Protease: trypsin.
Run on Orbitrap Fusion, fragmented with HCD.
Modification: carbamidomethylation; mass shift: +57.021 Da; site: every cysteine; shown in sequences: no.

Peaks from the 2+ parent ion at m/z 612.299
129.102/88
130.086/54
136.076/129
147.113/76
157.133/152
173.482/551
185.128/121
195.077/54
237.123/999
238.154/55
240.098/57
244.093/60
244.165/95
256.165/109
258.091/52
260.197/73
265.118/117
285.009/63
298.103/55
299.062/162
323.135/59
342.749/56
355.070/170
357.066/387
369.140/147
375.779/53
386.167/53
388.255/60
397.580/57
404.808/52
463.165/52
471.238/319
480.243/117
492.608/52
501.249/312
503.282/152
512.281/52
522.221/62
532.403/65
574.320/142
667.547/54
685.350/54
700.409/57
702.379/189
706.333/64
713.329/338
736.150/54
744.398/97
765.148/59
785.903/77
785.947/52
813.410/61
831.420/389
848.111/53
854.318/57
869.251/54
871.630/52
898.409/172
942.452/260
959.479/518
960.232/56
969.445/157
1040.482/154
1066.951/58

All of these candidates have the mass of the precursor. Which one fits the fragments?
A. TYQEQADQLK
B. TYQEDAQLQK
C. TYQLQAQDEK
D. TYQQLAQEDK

The answer is A.

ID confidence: high, 99%
Annotated peaks:
- a(2), 237.123
- y(8), 959.479
- y(7), 831.420
- y(8)-H2O^2, 471.238
- y(8)-NH3, 942.452
- y(6), 702.379
- y(4), 503.282
- y(5), 574.320
- Imm-Y, 136.076
- y(8)^2, 480.243
- b(2), 265.118
- y(1)-H2O, 129.102
- y(1), 147.113
- y(2), 260.197
- b(4), 522.221
- y(7)-H2O, 813.410
- y(3), 388.255
- int DQ, 244.093
- y(6)-NH3, 685.350
- y(1)-NH3, 130.086
- int QEQ, 386.167
Likely interfering peptide: ALAAGQPDPCPK (2+), giving b(2) 185.128, y(2) 244.165, b(3) 256.165, y(4) 501.249, b(6) 512.281, y(6) 713.329, y(8) 898.409, y(9) 969.445, y(10) 1040.482